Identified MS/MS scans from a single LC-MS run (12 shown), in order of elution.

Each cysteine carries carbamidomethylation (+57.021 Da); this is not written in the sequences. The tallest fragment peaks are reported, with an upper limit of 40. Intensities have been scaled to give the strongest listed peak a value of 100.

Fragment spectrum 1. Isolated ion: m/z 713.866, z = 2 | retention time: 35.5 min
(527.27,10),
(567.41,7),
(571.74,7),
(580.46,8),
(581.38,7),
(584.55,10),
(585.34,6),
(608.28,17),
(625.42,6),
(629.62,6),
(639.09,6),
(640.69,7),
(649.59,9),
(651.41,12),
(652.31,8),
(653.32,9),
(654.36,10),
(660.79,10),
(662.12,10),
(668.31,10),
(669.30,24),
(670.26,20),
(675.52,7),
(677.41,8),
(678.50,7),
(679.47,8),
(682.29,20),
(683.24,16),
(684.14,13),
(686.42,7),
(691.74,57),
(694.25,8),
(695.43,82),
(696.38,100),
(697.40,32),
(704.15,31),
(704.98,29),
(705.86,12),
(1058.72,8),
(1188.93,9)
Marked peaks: {"y6+": 691.74}
Rank 1: HTIAQANAETDKK
Certainty: probable

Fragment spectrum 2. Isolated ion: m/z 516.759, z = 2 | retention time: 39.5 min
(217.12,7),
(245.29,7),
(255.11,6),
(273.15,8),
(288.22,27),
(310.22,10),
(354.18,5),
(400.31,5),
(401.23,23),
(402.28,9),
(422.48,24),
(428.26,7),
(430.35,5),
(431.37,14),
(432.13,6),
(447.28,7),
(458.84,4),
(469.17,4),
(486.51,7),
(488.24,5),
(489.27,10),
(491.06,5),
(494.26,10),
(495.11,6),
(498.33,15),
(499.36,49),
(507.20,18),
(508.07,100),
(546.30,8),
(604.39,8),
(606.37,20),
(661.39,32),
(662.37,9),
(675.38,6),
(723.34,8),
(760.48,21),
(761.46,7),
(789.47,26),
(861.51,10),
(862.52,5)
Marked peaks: {"a3+": 245.29, "b3-H2O+": 255.11, "b3+": 273.15, "y2+": 310.22, "b4-H2O+": 354.18, "y7-H2O++": 422.48, "y7++": 431.37, "y3+": 447.28, "b5-H2O+": 469.17, "y8++": 488.24, "p-H2O++": 508.07, "y4+": 546.30, "y5+": 661.39, "y5+ isotope": 662.37, "b7+": 723.34, "y6+": 760.48, "y6+ isotope": 761.46, "y7+": 861.51, "y7+ isotope": 862.52}
Rank 1: GNTVDVHYK
Certainty: confident

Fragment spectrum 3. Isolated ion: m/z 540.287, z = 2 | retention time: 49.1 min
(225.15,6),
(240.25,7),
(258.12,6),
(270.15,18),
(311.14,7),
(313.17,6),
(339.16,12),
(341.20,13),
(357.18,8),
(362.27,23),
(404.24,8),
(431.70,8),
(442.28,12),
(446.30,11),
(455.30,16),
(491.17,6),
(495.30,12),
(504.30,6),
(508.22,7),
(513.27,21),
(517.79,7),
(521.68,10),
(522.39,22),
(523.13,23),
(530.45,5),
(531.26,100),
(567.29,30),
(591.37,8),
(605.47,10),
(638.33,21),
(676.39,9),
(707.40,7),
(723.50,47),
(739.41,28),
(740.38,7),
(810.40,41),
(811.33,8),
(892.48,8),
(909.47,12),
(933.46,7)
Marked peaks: {"y2-NH3+": 258.12, "b3+": 270.15, "a4+": 313.17, "b4+": 341.20, "y3+": 404.24, "b5+": 442.28, "y8-H2O++": 446.30, "y8++": 455.30, "b6-H2O+": 495.30, "b6+": 513.27, "p-H2O++": 531.26, "y4+": 567.29, "y5+": 638.33, "b7+": 676.39, "y6+": 739.41, "y6+ isotope": 740.38, "y7+": 810.40, "y7+ isotope": 811.33, "y8-NH3+": 892.48, "y8+": 909.47, "b9+": 933.46}
Rank 1: GLVATAYEQK
Certainty: confident

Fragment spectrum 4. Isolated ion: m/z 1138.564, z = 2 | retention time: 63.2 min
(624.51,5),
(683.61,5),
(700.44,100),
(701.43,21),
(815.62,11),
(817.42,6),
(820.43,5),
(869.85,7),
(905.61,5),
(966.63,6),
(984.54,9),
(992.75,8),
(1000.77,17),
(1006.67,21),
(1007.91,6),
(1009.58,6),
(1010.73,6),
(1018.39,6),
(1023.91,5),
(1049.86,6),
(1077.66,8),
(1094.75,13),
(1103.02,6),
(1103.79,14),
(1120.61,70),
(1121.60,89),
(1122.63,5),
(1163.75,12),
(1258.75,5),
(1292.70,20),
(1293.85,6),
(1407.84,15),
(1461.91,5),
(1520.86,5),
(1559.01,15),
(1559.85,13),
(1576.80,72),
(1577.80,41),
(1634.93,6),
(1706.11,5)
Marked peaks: {"b9-H2O+": 624.51, "y6-NH3+": 683.61, "y6+": 700.44, "y6+ isotope": 701.43, "y7+": 815.62, "b12-H2O+": 966.63, "b12+": 984.54, "y9+": 1000.77, "y20++": 1018.39, "y10+": 1163.75, "b14-H2O+": 1258.75, "y11+": 1292.70, "y11+ isotope": 1293.85, "y12+": 1407.84, "b16+": 1461.91, "y13+": 1520.86, "b17-H2O+": 1559.01, "b17+": 1576.80, "b17+ isotope": 1577.80, "y14+": 1634.93, "y15+": 1706.11}
Rank 1: AGLGTGGGANLDEYGKDPSLVER
Certainty: confident

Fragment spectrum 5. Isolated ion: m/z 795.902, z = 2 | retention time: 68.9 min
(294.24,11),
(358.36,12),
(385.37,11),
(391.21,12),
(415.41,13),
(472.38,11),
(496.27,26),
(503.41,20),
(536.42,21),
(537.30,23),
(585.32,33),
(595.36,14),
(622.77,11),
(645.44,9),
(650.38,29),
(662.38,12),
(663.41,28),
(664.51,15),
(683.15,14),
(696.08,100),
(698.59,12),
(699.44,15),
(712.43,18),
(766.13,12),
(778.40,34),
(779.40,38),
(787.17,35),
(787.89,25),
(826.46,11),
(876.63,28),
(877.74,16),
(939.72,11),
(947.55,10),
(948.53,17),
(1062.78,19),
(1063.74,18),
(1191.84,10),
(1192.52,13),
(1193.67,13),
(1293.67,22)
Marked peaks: {"y4+": 496.27, "y5+": 595.36, "y7+": 779.40, "p-H2O++": 787.17, "y8+": 876.63, "y8+ isotope": 877.74, "y9+": 947.55, "y10+": 1062.78, "y11+": 1191.84}
Rank 1: QGITEDAPLAVYEGK
Certainty: confident

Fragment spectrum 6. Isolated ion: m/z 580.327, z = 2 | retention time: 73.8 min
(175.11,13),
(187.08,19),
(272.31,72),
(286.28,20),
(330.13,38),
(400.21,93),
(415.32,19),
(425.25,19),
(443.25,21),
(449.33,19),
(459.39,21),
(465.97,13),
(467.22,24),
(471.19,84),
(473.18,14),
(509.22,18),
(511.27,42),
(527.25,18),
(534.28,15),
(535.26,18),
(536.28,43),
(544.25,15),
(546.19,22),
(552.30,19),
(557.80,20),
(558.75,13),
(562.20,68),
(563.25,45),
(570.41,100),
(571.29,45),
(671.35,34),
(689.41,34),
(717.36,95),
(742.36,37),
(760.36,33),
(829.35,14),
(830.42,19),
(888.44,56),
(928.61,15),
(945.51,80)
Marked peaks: {"y1+": 175.11, "a2+": 187.08, "y2+": 272.31, "b3+": 330.13, "y3+": 400.21, "a4+": 415.32, "b4-H2O+": 425.25, "b4+": 443.25, "y4+": 471.19, "y8++": 473.18, "y5-H2O+": 552.30, "y5+": 570.41, "b6-H2O+": 671.35, "b6+": 689.41, "y6+": 717.36, "b7-H2O+": 742.36, "b7+": 760.36, "y7+": 830.42, "b8+": 888.44, "y8+": 945.51}
Rank 1: TIDLFVAQPR
Certainty: confident

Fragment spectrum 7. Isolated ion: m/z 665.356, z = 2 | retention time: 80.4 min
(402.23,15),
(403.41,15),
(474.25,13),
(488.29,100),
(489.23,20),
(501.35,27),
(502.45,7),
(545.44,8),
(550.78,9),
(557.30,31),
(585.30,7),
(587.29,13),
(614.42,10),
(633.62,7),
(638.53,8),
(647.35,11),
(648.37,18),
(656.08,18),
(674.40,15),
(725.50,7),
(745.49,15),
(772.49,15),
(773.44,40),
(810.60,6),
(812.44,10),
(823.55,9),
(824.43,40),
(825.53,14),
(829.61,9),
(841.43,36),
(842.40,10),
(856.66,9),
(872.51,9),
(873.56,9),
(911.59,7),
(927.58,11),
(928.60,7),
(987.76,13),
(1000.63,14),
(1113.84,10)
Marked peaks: {"y4+": 474.25, "y5+": 545.44, "b6+": 557.30, "b7-H2O+": 638.53, "y6+": 674.40, "y7+": 773.44, "y8+": 872.51, "b10+": 927.58, "b10+ isotope": 928.60}
Rank 1: SAIDAVVEAAEVR
Certainty: confident

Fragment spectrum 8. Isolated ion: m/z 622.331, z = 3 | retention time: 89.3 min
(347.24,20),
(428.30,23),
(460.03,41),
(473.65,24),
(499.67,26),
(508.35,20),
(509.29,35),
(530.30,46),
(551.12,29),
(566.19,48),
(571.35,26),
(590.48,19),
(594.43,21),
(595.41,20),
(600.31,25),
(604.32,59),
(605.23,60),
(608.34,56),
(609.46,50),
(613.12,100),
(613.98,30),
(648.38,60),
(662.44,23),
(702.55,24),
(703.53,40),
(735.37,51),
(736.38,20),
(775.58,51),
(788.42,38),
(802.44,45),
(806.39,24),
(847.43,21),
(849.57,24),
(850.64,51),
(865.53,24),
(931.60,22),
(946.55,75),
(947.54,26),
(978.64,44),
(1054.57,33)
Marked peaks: {"y9++": 460.03, "b9++": 473.65, "b10++": 530.30, "y5+": 551.12, "b11++ or y11++": 566.19, "b5+": 590.48, "b12-H2O++": 600.31, "y6+": 648.38, "y7+": 735.37, "y7+ isotope": 736.38, "y8+": 806.39, "b8+": 847.43, "b9+": 946.55, "b9+ isotope": 947.54}
Rank 1: YPESLSGLVLASPAGFEK
Certainty: confident

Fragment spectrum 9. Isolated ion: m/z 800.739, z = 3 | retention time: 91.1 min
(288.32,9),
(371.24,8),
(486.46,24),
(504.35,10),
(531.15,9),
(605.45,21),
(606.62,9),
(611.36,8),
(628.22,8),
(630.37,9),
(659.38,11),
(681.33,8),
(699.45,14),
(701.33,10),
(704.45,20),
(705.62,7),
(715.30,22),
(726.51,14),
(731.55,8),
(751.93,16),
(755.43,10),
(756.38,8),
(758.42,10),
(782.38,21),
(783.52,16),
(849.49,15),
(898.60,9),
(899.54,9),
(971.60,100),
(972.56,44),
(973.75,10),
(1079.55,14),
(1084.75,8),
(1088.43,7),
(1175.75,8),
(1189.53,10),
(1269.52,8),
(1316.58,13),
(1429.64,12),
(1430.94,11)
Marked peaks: {"y2+": 288.32, "y9++": 486.46, "y4+": 504.35, "y5+": 605.45, "y5+ isotope": 606.62, "b6-NH3+": 611.36, "b6+": 628.22, "b7-H2O+": 681.33, "b7+": 699.45, "y6+": 704.45, "y6+ isotope": 705.62, "b13++": 715.30, "b8-H2O+": 782.38, "b17++": 898.60, "b9+": 899.54, "y9+": 971.60, "y9+ isotope": 972.56, "y10+": 1084.75, "b12+": 1316.58, "b13+": 1429.64}
Rank 1: EVDNGLATVECQLPAVVTTDLR
Certainty: probable

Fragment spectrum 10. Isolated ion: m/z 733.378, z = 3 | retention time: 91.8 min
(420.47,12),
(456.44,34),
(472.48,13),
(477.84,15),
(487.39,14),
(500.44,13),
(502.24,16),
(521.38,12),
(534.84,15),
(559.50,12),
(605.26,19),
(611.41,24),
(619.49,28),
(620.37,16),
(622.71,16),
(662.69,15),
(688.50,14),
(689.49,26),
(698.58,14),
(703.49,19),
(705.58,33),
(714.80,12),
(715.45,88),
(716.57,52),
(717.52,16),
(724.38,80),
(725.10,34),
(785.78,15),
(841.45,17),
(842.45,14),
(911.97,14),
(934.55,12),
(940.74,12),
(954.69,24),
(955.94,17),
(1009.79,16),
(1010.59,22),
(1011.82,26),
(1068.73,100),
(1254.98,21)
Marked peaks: {"y5+": 502.24, "y12++": 622.71, "b13-H2O++": 662.69, "a7+": 715.45, "y16++": 841.45, "y9+": 954.69, "y10+": 1011.82, "b10-H2O+": 1068.73}
Rank 1: EEGMAPQVIMTGPILEGLNAK
Certainty: probable

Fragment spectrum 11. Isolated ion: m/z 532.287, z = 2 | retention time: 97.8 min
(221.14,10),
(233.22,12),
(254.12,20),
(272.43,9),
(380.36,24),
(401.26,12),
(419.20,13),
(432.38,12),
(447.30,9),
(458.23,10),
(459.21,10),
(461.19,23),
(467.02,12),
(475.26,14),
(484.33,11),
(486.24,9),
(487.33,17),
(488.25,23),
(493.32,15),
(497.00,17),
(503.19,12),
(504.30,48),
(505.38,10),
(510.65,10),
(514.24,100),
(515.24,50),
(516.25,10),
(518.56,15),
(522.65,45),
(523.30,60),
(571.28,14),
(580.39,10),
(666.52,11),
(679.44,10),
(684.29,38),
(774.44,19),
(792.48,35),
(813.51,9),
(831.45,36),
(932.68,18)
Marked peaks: {"y2+": 233.22, "b3-H2O+": 254.12, "y3+": 380.36, "b5+": 484.33, "y4+": 493.32, "p-H2O++": 523.30, "b6+": 571.28, "y5+": 580.39, "b7+": 684.29, "y7-H2O+": 774.44, "y7+": 792.48, "b8-H2O+": 813.51, "b8+": 831.45}
Rank 1: ASLPDSLFTL
Certainty: confident

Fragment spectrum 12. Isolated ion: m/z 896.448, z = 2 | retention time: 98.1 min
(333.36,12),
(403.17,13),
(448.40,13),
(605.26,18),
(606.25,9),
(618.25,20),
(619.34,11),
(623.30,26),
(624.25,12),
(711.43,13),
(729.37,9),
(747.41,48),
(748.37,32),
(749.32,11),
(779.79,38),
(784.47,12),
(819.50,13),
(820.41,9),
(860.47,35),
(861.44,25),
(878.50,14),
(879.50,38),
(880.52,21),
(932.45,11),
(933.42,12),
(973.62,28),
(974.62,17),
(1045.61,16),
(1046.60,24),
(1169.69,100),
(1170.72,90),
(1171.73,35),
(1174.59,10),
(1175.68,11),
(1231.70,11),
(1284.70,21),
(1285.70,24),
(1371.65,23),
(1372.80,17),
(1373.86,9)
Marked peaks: {"y2+": 333.36, "b3-H2O+": 403.17, "y3+": 448.40, "b5-H2O+": 605.26, "b5-H2O+ isotope": 606.25, "y5+": 618.25, "b5+": 623.30, "b5+ isotope": 624.25, "y6-H2O+": 729.37, "y6+": 747.41, "y13++": 779.79, "b7+": 819.50, "y7+": 860.47, "b8+": 932.45, "y8+": 973.62, "y8+ isotope": 974.62, "b9+": 1045.61, "y10+": 1169.69, "y10+ isotope": 1170.72, "b10+": 1174.59, "b11+": 1231.70, "y11+": 1284.70, "y12+": 1371.65, "y12+ isotope": 1372.80}
Rank 1: FSWSDPVLIEGLDWK
Certainty: confident

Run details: In terms of species, the sample is from Myxococcus xanthus DK 1622. Proteins were digested with trypsin. The instrument was LTQ Orbitrap Velos, and the fragmentation method was CID. Fragment m/z values are accurate only to about 0.5.